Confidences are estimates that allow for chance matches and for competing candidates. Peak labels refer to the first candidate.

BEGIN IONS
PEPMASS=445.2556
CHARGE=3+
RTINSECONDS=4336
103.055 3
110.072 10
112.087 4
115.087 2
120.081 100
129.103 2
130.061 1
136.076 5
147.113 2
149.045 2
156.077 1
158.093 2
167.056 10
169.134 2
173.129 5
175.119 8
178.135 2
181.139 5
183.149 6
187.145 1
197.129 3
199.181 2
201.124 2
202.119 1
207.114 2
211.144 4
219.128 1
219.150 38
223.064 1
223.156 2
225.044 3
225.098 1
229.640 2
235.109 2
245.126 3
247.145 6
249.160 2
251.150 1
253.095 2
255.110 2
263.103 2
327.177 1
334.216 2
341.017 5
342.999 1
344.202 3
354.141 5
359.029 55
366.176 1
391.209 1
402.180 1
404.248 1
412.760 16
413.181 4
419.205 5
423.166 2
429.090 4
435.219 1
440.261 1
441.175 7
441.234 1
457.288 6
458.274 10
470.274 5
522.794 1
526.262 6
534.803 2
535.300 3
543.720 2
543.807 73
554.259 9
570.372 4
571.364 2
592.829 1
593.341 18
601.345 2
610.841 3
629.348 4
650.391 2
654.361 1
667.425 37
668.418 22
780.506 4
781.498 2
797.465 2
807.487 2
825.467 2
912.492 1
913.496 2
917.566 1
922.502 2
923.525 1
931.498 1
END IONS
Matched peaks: {"181.139": "y1", "344.202": "y2", "457.288": "y3", "570.372": "y4", "667.425": "y5", "334.216": "y5²⁺", "780.506": "y6", "917.566": "y7", "610.841": "y10²⁺", "201.124": "b2", "554.259": "b5", "327.177": "y2-NH3", "440.261": "y3-NH3", "173.129": "a2", "526.262": "a5", "110.072": "immonium H", "136.076": "immonium Y"}
Likeliest peptide: LSTDHIPILYR[+6.0201], 0.99
Mods: a heavy SILAC label on R11 | Share of listed intensity explained: 17% | Cleavages seen: 9 of 10 | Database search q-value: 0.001 | From protein: Glutamine--fructose-6-phosphate aminotransferase [isomerizing] 1 (GFPT1, Q06210) | Measured neutral mass: 1332.745 Da | Order taken from the database: T3-D4

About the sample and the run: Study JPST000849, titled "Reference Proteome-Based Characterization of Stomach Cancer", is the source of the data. This one is from Homo sapiens. Quantitative proteomic characterization of stomach (gastric) cancer cell lines using a SILAC-labelled reference proteome as an internal standard. Several gastric cancer cell lines (SNU-1, SNU-5, SNU-16, MKN-45, MKN-74) were analysed with replicates and peptide fractionation. Experimental condition: strain: SNU-1; material: cells; health: stomach cancer; fraction: fraction 7. The digesting enzyme was trypsin. Setup: Q Exactive, HCD.